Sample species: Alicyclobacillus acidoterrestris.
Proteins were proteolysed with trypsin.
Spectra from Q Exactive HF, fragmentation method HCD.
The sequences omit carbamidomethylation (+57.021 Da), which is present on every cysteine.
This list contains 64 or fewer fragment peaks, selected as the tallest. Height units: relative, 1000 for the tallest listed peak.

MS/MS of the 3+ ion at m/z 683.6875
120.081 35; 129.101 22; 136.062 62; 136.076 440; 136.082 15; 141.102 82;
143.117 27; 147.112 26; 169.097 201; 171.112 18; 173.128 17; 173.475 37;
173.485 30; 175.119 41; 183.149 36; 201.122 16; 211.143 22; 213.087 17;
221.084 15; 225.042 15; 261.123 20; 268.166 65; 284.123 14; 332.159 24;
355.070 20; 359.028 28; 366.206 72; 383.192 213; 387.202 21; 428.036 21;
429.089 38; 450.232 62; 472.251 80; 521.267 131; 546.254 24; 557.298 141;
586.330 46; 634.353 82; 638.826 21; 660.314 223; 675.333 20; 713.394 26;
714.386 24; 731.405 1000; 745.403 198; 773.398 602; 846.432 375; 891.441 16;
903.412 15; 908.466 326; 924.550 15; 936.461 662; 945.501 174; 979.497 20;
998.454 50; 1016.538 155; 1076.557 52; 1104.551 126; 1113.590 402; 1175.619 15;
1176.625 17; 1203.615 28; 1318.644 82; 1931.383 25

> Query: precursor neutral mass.
Multiplying (m/z − 1.00728) by 3 gives a neutral mass of 2048.041 Da.

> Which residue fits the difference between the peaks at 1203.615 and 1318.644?
A residue mass of 115.027, that of aspartate (D), matches the observed gap of 115.029.

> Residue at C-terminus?
Arginine, R.

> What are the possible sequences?
RISDMGLYPAVDPLASTSR
Assignment confidence: 99%
Also possible: nothing close

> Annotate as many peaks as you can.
{"136.076": "imm(Y)", "141.102": "internal PA-CO", "143.117": "internal GL-CO", "169.097": "internal PA", "171.112": "internal GL", "173.128": "internal IS-CO", "175.119": "y1", "183.149": "internal PL-CO", "201.122": "internal IS", "211.143": "internal PL", "213.087": "internal DP", "261.123": "internal YP", "268.166": "internal PAV", "332.159": "internal YPA", "366.206": "y7++", "383.192": "internal PAVD", "387.202": "b7++", "450.232": "y4", "472.251": "b4", "521.267": "y5", "557.298": "y11++", "634.353": "y6", "638.826": "y12++", "660.314": "b6", "713.394": "y7-H2O", "731.405": "y7", "745.403": "a7", "773.398": "b7", "846.432": "y8", "908.466": "a8", "936.461": "b8", "945.501": "y9", "1016.538": "y10", "1076.557": "a10", "1104.551": "b10", "1113.590": "y11", "1175.619": "a11", "1176.625": "a11 iso1", "1203.615": "b11", "1318.644": "b12"}

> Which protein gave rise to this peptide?
ATP synthase subunit beta (atpD, T0BYW2), residues 329 to 347.